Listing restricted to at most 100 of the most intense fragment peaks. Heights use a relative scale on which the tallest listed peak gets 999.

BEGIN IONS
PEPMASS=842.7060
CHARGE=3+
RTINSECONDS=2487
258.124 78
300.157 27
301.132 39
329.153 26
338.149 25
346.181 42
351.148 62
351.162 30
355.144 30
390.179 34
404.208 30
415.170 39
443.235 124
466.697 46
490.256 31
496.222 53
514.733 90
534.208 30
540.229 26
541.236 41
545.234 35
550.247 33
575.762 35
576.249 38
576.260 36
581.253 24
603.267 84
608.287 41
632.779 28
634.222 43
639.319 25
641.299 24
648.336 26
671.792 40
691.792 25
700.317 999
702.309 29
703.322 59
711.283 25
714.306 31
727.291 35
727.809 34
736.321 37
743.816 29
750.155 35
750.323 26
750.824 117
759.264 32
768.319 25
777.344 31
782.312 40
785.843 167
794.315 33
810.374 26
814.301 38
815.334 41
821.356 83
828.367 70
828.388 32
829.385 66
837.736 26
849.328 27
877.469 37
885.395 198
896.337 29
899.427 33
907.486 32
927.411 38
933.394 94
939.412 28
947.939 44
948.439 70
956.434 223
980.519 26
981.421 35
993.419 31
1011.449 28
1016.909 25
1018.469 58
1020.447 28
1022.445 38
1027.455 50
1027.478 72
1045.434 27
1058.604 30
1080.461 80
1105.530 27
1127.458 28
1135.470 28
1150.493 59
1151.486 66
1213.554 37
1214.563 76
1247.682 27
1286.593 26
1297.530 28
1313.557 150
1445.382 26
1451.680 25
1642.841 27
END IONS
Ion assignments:
346.181 y4+
443.235 y5+
603.267 y6+
700.317 y7+
828.388 y8+
885.395 y9+
956.434 y10+
1027.478 y11+
1213.554 y12+
947.939 y17++
545.234 b5+
1150.493 b10+
1313.557 b11+
329.153 y4-NH3+
939.412 y10-NH3+
355.144 int PC(cam)P
496.222 int NFAY
948.439 y17++ iso1
Candidate sequences:
1. WVDGSSWNFAYWAAGQPC(cam)PGGGR, 99%
Elemental formula: C115H152N32O32S | Monoisotopic mass: 2525.0971 Da | Precursor error: -0.4 ppm | Matched intensity: 41% | Cleavages seen: 12 of 22 | Observed mass: 2525.096 Da

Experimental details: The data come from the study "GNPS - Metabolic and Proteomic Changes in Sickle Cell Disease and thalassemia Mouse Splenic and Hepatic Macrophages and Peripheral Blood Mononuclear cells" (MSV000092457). The sample analysed here came from Mus musculus. Proteins were digested with trypsin. Instrument | timsTOF Pro 2.